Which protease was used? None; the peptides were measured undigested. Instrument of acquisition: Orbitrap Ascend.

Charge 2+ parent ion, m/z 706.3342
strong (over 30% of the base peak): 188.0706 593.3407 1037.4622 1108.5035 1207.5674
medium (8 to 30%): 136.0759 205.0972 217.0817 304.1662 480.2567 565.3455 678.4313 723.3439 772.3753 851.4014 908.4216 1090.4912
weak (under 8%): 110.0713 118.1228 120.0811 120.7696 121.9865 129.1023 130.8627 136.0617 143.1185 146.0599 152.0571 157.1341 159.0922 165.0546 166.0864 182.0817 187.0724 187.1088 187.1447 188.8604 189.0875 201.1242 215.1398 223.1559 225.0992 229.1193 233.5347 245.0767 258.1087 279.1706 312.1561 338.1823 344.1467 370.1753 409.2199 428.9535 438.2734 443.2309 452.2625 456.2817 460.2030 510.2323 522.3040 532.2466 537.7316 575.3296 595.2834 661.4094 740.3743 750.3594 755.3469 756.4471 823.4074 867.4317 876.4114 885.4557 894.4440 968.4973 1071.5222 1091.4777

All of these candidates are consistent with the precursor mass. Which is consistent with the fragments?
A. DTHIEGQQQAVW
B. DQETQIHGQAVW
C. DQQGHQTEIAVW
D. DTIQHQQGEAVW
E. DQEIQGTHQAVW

Option D, DTIQHQQGEAVW. How many b and y ions match? 6 for A, 5 for B, 5 for C, 10 for D and 5 for E.

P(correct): 99%
Fragment matches:
* 205.0972 = y1
* 304.1662 = y2
* 217.0817 = b2
* 595.2834 = b5
* 723.3439 = b6
* 851.4014 = b7
* 908.4216 = b8
* 1037.4622 = b9
* 1108.5035 = b10
* 1207.5674 = b11
* 312.1561 = b3-18
* 510.2323 = b9-18^2
* 1090.4912 = b10-18
* 1091.4777 = b10-17
* 189.0875 = a2
* 823.4074 = a7
* 187.0724 = int GE
* 187.1447 = int TI-28
* 215.1398 = int TI
* 258.1087 = int GEA
* 480.2567 = int TIQH
* 110.0713 = immonium H
* 159.0922 = immonium W